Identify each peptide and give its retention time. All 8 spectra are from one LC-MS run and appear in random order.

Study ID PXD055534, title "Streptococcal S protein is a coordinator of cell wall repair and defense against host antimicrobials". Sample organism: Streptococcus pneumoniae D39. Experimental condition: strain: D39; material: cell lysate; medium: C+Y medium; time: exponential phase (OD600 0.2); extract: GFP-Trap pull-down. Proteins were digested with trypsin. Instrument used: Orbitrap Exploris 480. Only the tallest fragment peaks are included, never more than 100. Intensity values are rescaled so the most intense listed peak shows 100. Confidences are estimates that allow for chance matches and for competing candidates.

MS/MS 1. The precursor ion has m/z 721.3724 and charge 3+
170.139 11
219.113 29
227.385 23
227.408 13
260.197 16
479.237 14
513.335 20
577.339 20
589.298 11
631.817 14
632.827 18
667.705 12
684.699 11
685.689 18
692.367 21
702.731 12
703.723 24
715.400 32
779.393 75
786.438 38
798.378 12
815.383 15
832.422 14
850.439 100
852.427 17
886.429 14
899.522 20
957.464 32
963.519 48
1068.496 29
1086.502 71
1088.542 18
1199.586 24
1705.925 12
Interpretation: VGSLSNQEAAELLASDGM[Oxidation]LLK
Match confidence: 0.99
Peaks accounted for: 850.439 is y8, 779.393 is y7, 1086.502 is b11, 963.519 is y9, 786.438 is y8-CH4SO, 957.464 is b10, 715.400 is y7-CH4SO, 1068.496 is b11-H2O, 1199.586 is b12, 692.367 is y6, 577.339 is y5, 899.522 is y9-CH4SO, 260.197 is y2, 815.383 is b8, 886.429 is b9, 832.422 is y8-H2O
tR = 117.0 min

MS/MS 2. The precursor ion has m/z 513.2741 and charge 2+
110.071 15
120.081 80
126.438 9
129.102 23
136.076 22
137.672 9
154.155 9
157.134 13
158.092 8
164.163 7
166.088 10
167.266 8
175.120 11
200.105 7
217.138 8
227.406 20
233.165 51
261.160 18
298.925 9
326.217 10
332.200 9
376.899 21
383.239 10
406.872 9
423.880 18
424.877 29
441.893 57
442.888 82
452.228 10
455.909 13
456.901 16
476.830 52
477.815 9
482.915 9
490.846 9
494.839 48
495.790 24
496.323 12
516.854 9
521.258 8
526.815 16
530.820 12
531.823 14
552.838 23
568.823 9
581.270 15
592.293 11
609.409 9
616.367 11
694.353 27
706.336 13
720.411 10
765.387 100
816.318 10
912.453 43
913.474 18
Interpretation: IFALENYR
Match confidence: 0.99
Peaks accounted for: 765.387 is y6, 120.081 is immonium F, 233.165 is a2, 912.453 is y7, 694.353 is y5, 136.076 is immonium Y, 261.160 is b2, 581.270 is y4, 175.120 is y1, 452.228 is y3, 332.200 is b3, 158.092 is y1-NH3
tR = 87.3 min

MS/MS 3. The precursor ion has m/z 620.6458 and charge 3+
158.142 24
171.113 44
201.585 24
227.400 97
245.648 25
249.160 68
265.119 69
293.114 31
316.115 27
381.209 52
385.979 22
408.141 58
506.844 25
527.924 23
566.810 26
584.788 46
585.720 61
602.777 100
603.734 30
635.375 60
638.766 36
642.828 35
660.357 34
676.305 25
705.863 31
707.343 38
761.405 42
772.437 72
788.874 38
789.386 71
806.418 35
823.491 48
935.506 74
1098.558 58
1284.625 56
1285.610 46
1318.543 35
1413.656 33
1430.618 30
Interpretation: GLIYEDAYYHFDLIK
Match confidence: 0.99
Peaks accounted for: 935.506 is y7, 772.437 is y6, 635.375 is y5, 408.141 is int YED, 1098.558 is y8, 1284.625 is y10, 171.113 is b2, 707.343 is y11++, 788.874 is y12++, 642.828 is y10++, 1413.656 is y11, 316.115 is int EDA
tR = 117.1 min

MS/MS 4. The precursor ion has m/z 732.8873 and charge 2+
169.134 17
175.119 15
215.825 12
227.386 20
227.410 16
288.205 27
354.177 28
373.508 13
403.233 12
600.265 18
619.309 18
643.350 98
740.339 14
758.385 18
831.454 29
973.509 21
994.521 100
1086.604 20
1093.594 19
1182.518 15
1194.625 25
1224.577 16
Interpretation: AAQTVYVLTDDLR
Match confidence: 0.99
Peaks accounted for: 994.521 is y8, 831.454 is y7, 354.177 is b4-H2O, 288.205 is y2, 1194.625 is y10, 1093.594 is y9, 619.309 is y5, 175.119 is y1, 403.233 is y3
tR = 97.2 min

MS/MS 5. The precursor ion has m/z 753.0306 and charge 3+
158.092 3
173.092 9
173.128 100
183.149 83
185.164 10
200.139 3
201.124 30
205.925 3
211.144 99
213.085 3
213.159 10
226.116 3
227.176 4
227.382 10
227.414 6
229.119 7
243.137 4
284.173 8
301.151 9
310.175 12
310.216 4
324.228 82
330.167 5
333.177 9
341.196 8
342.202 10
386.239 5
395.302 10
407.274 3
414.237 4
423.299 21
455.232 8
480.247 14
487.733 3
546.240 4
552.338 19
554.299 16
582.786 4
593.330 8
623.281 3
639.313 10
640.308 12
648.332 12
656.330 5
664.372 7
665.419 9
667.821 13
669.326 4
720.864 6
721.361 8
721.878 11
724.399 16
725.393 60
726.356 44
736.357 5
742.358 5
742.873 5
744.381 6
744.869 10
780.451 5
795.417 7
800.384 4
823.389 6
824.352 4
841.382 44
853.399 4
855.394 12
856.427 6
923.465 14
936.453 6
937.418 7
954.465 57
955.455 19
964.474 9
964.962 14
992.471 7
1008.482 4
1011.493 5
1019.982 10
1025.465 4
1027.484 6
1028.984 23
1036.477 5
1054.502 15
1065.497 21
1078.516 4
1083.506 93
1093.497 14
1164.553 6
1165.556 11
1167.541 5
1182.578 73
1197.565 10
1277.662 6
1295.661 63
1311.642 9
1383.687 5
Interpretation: TVETDIDTAKEMGAMALFGEK
Match confidence: 0.99
Peaks accounted for: 173.128 is a2, 201.124 is b2, 1028.984 is y19++, 955.455 is y18-H2O++, 1054.502 is y10, 923.465 is y9, 480.247 is y4, 667.821 is b12++, 1165.556 is y11-H2O, 1019.982 is y19-H2O++, 333.177 is y3, 964.474 is y18++, 1311.642 is y12, 593.330 is y5, 664.372 is y6, 795.417 is y7, 856.427 is y16++, 742.358 is y14++, 330.167 is b3, 656.330 is y12++, 546.240 is b5, 1078.516 is y20++
tR = 121.6 min

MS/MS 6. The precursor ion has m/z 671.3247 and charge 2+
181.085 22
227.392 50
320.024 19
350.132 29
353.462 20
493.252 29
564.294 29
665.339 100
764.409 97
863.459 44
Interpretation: EGYEVVTAFNGR
Match confidence: 0.99
Peaks accounted for: 665.339 is y6, 764.409 is y7, 863.459 is y8, 350.132 is b3, 564.294 is y5, 493.252 is y4
tR = 84.2 min

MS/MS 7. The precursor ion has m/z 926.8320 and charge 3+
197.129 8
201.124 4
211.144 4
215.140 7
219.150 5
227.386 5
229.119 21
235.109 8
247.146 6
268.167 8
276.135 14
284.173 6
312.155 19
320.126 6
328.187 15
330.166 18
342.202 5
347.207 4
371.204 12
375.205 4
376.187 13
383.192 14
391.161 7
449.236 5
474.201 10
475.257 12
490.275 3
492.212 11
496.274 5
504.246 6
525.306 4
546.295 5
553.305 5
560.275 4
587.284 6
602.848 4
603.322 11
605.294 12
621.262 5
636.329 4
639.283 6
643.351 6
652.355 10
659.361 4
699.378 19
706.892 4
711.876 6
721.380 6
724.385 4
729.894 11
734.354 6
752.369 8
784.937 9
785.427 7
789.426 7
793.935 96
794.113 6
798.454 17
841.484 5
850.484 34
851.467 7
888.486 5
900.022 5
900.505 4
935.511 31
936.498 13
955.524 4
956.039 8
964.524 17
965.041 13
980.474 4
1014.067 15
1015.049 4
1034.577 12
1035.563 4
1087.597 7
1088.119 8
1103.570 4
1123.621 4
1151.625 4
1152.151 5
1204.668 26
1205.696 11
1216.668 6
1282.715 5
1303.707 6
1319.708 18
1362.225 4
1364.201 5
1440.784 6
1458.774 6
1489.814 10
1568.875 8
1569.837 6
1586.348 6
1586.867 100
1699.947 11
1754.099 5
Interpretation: LTDFGAFVEVLPGIDGLVHVSQISHK
Match confidence: 0.99
Peaks accounted for: 1586.867 is y15, 793.935 is y15++, 850.484 is y16++, 935.511 is y8, 1204.668 is y11, 229.119 is int VE, 312.155 is b3-H2O, 699.378 is y6, 1319.708 is y12, 330.166 is b3, 964.524 is y18++, 798.454 is y7, 328.187 is int VEV, 1014.067 is y19++, 383.192 is int PGID, 276.135 is int FGA, 376.187 is int FVE, 1034.577 is y9, 371.204 is y3, 475.257 is int FVEV, 605.294 is b6, 1699.947 is y16, 1489.814 is y14, 784.937 is y15-H2O++, 1568.875 is y15-H2O, 197.129 is b2-H2O, 268.167 is int LPG, 752.369 is b7, 1087.597 is y20++, 785.427 is y15-NH3++, 215.140 is b2, 391.161 is int DFGA, 320.126 is int DFG, 587.284 is b6-H2O, 1216.668 is y23-NH3++, 247.146 is int FV, 284.173 is y2, 734.354 is b7-H2O, 1569.837 is y15-NH3, 900.022 is y17++, 841.484 is y16-H2O++, 342.202 is int EVL, 219.150 is int FV-CO, 375.205 is int GAFV, 980.474 is b9, 602.848 is y11++, 1151.625 is y22++, 201.124 is int IS, 955.524 is y18-H2O++, 211.144 is int LP
tR = 124.7 min

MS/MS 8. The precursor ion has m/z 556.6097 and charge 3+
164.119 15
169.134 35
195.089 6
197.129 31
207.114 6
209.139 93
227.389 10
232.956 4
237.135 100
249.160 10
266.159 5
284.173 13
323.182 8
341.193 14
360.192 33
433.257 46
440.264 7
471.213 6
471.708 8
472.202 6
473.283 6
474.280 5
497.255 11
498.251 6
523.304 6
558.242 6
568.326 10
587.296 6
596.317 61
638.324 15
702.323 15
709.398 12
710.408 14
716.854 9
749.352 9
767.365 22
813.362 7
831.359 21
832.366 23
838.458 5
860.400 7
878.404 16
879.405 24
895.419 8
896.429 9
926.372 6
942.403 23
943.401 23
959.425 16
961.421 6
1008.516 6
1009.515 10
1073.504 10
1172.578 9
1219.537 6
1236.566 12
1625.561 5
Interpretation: HVPVYIQEDM[Oxidation]VGHK
Match confidence: 0.99
Peaks accounted for: 237.135 is b2, 209.139 is a2, 596.317 is b5, 433.257 is b4, 169.134 is int VP-CO, 360.192 is int PVY, 197.129 is int VP, 943.401 is y8-NH3 isotope, 942.403 is y8-NH3, 767.365 is y7-CH4SO, 831.359 is y7, 959.425 is y8, 638.324 is y6-CH4SO, 702.323 is y6, 341.193 is y3, 284.173 is y2, 709.398 is b6, 568.326 is a5, 471.708 is y8-NH3++, 323.182 is y3-H2O, 440.264 is y4, 813.362 is y7-H2O, 587.296 is y5, 1008.516 is y9-CH4SO, 471.213 is y8-H2O++, 195.089 is int GH, 266.159 is y2-H2O
tR = 55.1 min